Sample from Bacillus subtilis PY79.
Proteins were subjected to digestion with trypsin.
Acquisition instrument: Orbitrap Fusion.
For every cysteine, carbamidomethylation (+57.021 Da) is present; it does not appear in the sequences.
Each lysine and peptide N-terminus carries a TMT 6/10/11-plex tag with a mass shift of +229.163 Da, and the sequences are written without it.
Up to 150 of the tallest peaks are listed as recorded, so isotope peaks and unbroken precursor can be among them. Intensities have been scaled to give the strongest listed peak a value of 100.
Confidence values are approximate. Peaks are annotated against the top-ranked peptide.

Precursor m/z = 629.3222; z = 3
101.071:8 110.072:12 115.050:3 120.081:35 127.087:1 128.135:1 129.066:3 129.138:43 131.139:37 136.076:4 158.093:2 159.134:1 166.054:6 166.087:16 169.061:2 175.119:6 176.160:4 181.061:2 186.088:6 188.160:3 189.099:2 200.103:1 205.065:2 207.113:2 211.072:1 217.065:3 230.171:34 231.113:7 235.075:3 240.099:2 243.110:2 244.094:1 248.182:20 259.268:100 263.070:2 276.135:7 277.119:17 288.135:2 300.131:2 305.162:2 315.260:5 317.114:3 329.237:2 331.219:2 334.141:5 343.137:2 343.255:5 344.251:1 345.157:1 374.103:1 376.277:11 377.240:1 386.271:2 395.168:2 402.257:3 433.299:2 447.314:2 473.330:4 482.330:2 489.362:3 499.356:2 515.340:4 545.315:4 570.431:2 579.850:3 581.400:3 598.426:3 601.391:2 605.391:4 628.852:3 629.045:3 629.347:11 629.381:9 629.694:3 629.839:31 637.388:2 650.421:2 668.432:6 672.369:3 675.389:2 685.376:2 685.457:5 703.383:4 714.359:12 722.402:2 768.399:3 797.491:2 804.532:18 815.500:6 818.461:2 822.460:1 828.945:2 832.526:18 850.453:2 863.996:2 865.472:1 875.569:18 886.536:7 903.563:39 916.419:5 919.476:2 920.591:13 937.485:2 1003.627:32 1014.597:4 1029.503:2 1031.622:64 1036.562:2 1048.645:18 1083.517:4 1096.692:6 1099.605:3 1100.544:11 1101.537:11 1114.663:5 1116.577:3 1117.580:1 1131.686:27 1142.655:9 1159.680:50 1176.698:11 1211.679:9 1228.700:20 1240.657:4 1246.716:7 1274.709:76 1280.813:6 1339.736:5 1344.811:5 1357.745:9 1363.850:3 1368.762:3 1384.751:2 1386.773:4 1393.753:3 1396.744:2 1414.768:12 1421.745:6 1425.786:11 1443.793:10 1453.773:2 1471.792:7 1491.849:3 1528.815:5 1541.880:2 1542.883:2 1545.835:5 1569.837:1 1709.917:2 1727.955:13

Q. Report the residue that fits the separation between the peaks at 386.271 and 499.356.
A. A residue mass of 113.084, that of leucine or isoleucine (L/I), matches the observed gap of 113.085.

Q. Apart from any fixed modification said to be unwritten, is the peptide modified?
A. Reportable modification: yes; oxidation on M10.

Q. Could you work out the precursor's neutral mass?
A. (m/z − 1.00728) × 3 = 1884.945 Da.

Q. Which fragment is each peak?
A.
101.071	imm Q
120.081	imm F
128.135	tag reporter
129.138	tag reporter
131.139	tag reporter
166.087	y1+
230.171	cleaved tag
243.110	internal-GGQ
276.135	y2-H2O+
277.119	y2-NH3+
300.131	internal-GGGQ
334.141	y3-NH3+
386.271	b1+
482.330	b2-NH3+
499.356	b2+
570.431	a3+
581.400	b3-NH3+
598.426	b3+
668.432	b4-NH3+
685.457	b4+
768.399	b12++
804.532	a5+
815.500	b5-NH3+
832.526	b5+
875.569	a6+
886.536	b6-NH3+
903.563	b6+
1014.597	b7-H2O+
1142.655	b8-H2O+
1246.716	a9+
1274.709	b9+
1357.745	b10-CH4SO+
1393.753	a10+
1414.768	b11-CH4SO+
1421.745	b10+
1471.792	b12-CH4SO+
1528.815	b13-CH4SO+

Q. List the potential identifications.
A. RLVSFAEQNM(ox)GGGQF
Estimated confidence: fairly high
Alternatives: RLVSFAQQNM(ox)GGGQF at M+1 [very low]
Looks chimeric with: ISDGTFSFR, charge 2, m/z 629.83; its peaks: y1+ 175.119, b3+ 545.315, b5+ 703.383, y6+ 714.359, b6+ 850.453, y8+ 916.419, b7+ 937.485